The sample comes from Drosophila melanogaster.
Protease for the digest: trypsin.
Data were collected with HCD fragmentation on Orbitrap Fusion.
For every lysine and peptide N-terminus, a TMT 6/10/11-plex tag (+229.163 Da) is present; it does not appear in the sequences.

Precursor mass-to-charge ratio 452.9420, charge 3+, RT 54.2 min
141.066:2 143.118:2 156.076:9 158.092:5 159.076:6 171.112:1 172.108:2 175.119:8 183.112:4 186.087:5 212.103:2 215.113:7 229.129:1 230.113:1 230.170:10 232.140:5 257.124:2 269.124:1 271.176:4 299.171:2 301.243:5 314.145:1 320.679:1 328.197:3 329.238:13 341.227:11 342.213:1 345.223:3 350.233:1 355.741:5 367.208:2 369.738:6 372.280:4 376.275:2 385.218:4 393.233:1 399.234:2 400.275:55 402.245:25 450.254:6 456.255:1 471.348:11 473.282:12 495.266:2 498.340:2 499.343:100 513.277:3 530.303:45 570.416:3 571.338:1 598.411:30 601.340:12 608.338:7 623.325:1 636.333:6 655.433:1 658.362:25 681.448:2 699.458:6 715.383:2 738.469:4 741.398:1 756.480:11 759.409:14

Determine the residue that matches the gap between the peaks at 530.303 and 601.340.
For a gap of 71.037, the match is alanine (A), with residue mass 71.037.

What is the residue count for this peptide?
Peptide length = 13 residues.

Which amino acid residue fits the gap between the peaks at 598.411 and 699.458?
A residue mass of 101.048, that of threonine (T), matches the observed gap of 101.047.

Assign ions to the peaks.
175.119: y1 +R, 232.140: y2 +G, 345.223: y3 +L, 402.245: y4 +G, 473.282: y5 +A, 530.303: y6 +G, 601.340: y7 +A, 658.362: y8 +G, 759.409: y9 +T, 329.238: b1 +V, 400.275: b2 +A, 499.343: b3 +V, 598.411: b4 +V, 699.458: b5 +T, 756.480: b6 +G, 158.092: y1-NH3, 215.113: y2-NH3, 328.197: y3-NH3, 385.218: y4-NH3, 456.255: y5-NH3, 513.277: y6-NH3, 741.398: y9-H2O, 681.448: b5-H2O, 738.469: b6-H2O, 301.243: a1, 372.280: a2, 471.348: a3, 570.416: a4, 141.066: int TG-H2O, 143.118: int AV-CO, 159.076: int TG, 171.112: int AV, 186.087: int GAG, 212.103: int TGA-H2O, 230.113: int TGA, 257.124: int GAGA, 299.171: int GAGL, 230.170: intact tag

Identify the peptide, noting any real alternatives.
#1 VAVVTGAGAGLGR: 99%

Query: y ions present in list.
y1, y2, y3, y4, y5, y6, y7, y8 and y9.

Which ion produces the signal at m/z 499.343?
Assignment for m/z 499.343: b3, i.e. the first 3 residues (VAV), charge 1+.

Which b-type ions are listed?
b1, b2, b3, b4, b5 and b6.

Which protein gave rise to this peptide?
Peroxisomal multifunctional enzyme type 2 (Mfe2, Q9VXJ0), residues 14 to 26.